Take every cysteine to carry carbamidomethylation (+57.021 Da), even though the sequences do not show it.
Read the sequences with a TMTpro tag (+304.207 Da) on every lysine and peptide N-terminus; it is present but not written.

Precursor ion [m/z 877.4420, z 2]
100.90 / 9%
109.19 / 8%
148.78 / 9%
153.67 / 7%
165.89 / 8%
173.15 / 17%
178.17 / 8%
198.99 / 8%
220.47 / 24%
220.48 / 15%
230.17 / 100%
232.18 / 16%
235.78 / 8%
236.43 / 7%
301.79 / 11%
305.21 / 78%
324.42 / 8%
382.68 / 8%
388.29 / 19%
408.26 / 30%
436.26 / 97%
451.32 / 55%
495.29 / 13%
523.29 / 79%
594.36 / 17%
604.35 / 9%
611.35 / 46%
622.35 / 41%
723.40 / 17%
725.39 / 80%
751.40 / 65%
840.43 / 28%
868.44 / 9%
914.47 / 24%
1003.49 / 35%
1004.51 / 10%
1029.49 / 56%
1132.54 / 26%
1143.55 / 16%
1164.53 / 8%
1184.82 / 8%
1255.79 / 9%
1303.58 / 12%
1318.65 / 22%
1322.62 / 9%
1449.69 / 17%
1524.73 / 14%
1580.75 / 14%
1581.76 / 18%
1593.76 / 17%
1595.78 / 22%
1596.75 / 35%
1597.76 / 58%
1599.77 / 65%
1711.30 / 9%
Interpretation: MSVEYDNCK (99%)
Modified residues: only the fixed ones
Calculated mass: 1752.8672 Da
Precursor mass error: +1.3 ppm
Intensity explained: 59%
Backbone bonds with an ion: 8 of 8
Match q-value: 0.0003
Observed mass: 1752.869 Da
Identified fragments: b_1 at 436.26 | y_3 at 725.39 | b_2 at 523.29 | cleaved tag at 305.21 | b_4 at 751.40 | b_6 at 1029.49 | y_1 at 451.32 | y_2 at 611.35 | b_3 at 622.35 | y_5 at 1003.49 | a_1 at 408.26 | y_4 at 840.43 | y_6 at 1132.54 | b_5 at 914.47 | y_8 at 1318.65 | a_4 at 723.40 | a_3 at 594.36 | b_7 at 1143.55 | a_2 at 495.29 | b_8 at 1303.58 | precursor-H2O²⁺ at 868.44 | b_3-H2O at 604.35

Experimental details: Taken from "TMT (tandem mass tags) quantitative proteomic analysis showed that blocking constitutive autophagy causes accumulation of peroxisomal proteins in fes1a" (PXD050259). The sample was taken from Arabidopsis thaliana. Sample details: material: seedlings; medium: MS solid medium. The digesting enzyme was trypsin. Instrument and fragmentation method: Q Exactive HF, HCD.